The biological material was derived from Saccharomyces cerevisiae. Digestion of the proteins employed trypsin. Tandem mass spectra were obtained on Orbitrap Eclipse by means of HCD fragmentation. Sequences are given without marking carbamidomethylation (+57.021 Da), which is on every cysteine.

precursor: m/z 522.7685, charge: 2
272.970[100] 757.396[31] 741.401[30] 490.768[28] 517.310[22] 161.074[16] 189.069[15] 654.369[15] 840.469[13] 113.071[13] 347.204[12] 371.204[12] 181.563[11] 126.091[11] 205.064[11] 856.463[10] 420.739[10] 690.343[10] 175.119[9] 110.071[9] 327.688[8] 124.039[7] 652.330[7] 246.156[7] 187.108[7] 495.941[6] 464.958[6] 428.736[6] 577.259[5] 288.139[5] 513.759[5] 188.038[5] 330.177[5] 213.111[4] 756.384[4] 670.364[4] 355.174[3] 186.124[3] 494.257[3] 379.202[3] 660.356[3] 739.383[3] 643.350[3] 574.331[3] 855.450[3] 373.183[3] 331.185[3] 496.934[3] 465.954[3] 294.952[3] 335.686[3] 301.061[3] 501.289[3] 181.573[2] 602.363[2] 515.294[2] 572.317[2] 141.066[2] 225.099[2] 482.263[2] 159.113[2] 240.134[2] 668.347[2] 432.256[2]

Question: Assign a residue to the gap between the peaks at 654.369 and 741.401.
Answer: The gap equals 87.032 and corresponds to serine (S), which has a residue mass of 87.032.

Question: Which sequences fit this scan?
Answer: GM[Oxidation]VSHK[Acetyl]TAR
Reliability: 99%

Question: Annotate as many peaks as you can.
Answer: 110.071: imm. H | 126.091: imm. K(ac)-NH3 | 141.066: b(2)-CH4SO | 175.119: y(1) | 205.064: b(2) | 240.134: b(3)-CH4SO | 246.156: y(2) | 327.688: y(5) 2+ | 330.177: y(3)-NH3 | 347.204: y(3) | 371.204: y(6) 2+ | 420.739: y(7) 2+ | 490.768: p-CH4SO 2+ | 494.257: y(8) 2+ | 513.759: p-H2O 2+ | 517.310: y(4) | 654.369: y(5) | 741.401: y(6) | 840.469: y(7)

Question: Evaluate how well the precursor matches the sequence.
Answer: Compared with the calculated m/z (522.7664), the error amounts to +4.0 ppm.

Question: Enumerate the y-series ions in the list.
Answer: y1, y2, y3, y4, y5, y6, y7 and y8.